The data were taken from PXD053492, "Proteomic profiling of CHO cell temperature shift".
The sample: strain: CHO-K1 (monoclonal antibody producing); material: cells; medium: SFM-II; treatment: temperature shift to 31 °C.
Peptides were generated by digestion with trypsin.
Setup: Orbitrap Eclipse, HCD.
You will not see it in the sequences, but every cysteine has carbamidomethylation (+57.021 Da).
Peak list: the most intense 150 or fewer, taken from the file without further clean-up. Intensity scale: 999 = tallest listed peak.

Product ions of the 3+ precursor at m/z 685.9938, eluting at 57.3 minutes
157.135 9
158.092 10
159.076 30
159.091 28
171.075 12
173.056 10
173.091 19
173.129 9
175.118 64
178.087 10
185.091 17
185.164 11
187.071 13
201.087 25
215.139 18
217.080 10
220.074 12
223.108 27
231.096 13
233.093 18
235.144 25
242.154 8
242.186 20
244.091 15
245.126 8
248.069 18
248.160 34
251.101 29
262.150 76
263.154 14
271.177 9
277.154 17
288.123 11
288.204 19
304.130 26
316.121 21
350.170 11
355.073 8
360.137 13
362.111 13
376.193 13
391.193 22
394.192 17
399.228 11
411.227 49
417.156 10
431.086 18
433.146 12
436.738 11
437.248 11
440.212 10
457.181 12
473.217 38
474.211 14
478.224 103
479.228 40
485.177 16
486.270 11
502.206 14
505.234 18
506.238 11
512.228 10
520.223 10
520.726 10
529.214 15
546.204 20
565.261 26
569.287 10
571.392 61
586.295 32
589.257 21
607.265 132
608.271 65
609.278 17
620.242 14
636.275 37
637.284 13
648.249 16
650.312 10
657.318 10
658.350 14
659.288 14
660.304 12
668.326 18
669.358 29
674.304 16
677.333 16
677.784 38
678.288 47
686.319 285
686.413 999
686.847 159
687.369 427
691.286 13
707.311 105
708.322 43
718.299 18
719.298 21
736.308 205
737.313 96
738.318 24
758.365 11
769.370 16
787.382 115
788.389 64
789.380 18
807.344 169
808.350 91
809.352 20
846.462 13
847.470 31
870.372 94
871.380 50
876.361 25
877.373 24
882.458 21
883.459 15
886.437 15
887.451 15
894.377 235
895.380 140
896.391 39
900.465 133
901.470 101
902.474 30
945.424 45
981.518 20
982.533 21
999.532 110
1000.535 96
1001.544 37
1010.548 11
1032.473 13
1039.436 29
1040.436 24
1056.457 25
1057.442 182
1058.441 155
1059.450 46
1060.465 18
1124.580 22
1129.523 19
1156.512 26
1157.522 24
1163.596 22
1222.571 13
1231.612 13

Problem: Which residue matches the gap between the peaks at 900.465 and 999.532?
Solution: Observed 99.067, residue mass 99.068, matched to valine (V).

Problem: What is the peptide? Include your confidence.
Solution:
1. LKTEEGEIVYSAEESESR (prob. 0.99)

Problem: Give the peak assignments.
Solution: 175.118 y1, 262.150 y2, 391.193 y3, 478.224 y4, 607.265 y5, 736.308 y6, 807.344 y7, 894.377 y8, 1057.442 y9, 1156.512 y10, 242.186 b2, 787.382 b7, 394.192 b7²⁺, 900.465 b8, 999.532 b9, 158.092 y1-NH3, 245.126 y2-NH3, 589.257 y5-H2O, 718.299 y6-H2O, 876.361 y8-H2O, 1039.436 y9-H2O, 520.223 y9-H2O²⁺, 769.370 b7-H2O, 882.458 b8-H2O, 981.518 b9-H2O, 1231.612 b11-H2O, 159.076 internal SA, 173.091 internal AE-CO, 187.071 internal EG, 201.087 internal AE, 217.080 internal ES, 223.108 internal YS-CO, 231.096 internal TE, 233.093 internal YS-H2O, 251.101 internal YS, 350.170 internal VYS, 360.137 internal TEE, 263.154 y2 M+1, 479.228 y4 M+1, 520.726 y9-H2O²⁺ M+1, 608.271 y5 M+1, 609.278 y5 M+2, 737.313 y6 M+1, 738.318 y6 M+2, 788.389 b7 M+1, 808.350 y7 M+1, 809.352 y7 M+2, 877.373 y8-H2O M+1, 883.459 b8-H2O M+1, 895.380 y8 M+1, 896.391 y8 M+2, 901.470 b8 M+1, 902.474 b8 M+2, 1000.535 b9 M+1, 1001.544 b9 M+2, 1040.436 y9-H2O M+1, 1058.441 y9 M+1, 1059.450 y9 M+2, 1157.522 y10 M+1

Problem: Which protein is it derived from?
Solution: Heterogeneous nuclear ribonucleoprotein L-like isoform X3 (Hnrnpll, A0A9J7GE43), residues 27 to 44 (shared; other genes: 1).

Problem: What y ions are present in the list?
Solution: y1, y2, y3, y4, y5, y6, y7, y8, y9 and y10.

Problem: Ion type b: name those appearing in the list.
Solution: b2, b7, b8 and b9.

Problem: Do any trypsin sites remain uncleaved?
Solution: 1 missed: after K2.